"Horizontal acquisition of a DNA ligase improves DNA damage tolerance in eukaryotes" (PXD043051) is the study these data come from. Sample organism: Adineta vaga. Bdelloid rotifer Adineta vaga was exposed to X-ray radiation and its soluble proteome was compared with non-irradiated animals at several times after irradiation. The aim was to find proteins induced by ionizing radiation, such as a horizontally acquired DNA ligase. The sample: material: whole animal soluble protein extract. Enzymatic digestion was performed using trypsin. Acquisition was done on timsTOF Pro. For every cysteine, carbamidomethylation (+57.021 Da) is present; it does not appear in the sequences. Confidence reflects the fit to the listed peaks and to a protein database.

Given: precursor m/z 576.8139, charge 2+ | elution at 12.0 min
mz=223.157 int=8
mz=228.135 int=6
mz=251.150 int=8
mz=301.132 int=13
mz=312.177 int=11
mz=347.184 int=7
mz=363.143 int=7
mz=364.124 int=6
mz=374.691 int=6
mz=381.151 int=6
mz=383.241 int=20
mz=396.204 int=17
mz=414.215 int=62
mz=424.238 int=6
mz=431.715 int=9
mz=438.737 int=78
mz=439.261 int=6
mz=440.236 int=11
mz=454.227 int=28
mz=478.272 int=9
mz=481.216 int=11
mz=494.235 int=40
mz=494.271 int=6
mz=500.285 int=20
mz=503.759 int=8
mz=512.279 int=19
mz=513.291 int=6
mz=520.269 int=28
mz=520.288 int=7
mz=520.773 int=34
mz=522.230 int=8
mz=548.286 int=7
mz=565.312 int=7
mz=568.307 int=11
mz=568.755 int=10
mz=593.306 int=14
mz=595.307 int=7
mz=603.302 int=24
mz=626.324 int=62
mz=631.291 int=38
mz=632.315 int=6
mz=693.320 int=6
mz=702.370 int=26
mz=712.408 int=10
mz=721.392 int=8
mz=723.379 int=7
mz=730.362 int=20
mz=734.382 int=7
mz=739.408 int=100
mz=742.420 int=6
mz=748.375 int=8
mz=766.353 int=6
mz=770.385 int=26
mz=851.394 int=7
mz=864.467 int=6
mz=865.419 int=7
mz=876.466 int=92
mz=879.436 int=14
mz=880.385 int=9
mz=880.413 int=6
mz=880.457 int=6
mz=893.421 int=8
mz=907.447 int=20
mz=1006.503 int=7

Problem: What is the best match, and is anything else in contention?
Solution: LYHLNEHVK
Certainty: confident, 99%
Alternatives: none in contention

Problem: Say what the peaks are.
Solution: 383.241 is y3 | 512.279 is y4 | 626.324 is y5 | 739.408 is y6 | 876.466 is y7 | 438.737 is y7(2+) | 520.269 is y8(2+) | 414.215 is b3 | 770.385 is b6 | 907.447 is b7 | 454.227 is b7(2+) | 1006.503 is b8 | 503.759 is b8(2+) | 494.271 is y4-H2O | 721.392 is y6-H2O | 396.204 is b3-H2O | 568.307 is precursor-NH3(2+) | 223.157 is int(HL-CO) | 228.135 is int(LN) | 251.150 is int(HL) | 301.132 is int(YH) | 363.143 is int(NEH-H2O) | 381.151 is int(NEH) | 494.235 is int(HLNE) | 520.773 is y8(2+) 13C

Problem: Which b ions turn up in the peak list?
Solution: b3, b6, b7 and b8.

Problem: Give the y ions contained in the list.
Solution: y3, y4, y5, y6, y7 and y8.

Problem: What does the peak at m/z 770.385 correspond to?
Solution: The peak at m/z 770.385 is the ion b6, which here means the first 6 residues (LYHLNE), charge 1+.